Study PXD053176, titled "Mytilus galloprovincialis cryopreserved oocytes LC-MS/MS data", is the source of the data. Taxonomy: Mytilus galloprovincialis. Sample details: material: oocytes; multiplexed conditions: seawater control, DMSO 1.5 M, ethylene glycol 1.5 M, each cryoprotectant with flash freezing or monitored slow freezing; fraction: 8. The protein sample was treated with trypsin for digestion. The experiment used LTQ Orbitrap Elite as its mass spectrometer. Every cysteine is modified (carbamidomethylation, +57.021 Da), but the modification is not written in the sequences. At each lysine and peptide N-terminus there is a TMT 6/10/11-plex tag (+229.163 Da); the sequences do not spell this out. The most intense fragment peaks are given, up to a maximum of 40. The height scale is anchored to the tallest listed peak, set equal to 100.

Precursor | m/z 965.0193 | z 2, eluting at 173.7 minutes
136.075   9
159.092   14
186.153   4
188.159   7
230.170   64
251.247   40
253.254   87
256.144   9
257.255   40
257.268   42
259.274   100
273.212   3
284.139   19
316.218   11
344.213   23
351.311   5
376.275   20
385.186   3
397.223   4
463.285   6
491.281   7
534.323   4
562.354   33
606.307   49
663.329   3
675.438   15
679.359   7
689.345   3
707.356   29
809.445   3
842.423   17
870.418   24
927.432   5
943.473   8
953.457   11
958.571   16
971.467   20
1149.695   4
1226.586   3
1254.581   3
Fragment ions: 230.170 is tag ion; 606.307 is b3; 562.354 is y2; 707.356 is b4; 870.418 is b5; 344.213 is b1; 376.275 is y1; 971.467 is b6; 842.423 is a5; 958.571 is y5; 675.438 is y3; 159.092 is imm W; 316.218 is a1; 953.457 is b6-H2O; 136.075 is imm Y; 943.473 is a6; 679.359 is a4; 491.281 is b2; 463.285 is a2; 397.223 is int PWL; 689.345 is b4-H2O; 385.186 is int TPW
ID: NFDTYTPWLWK (0.99)
Elemental formula: C89[13C]8H135N17[15N]2O22 | Calculated monoisotopic mass: 1928.0238 Da | Share of listed intensity explained: 51% | Cleavages seen: 9 of 10 | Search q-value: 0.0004 | Protein: Metalloendopeptidase (MGAL_10B089820, A0A8B6E910) | Residues: 146-156 | Organism: Mytilus galloprovincialis | Measured neutral mass: 1928.024 Da | Order not fixed by the main ion series: P7-W8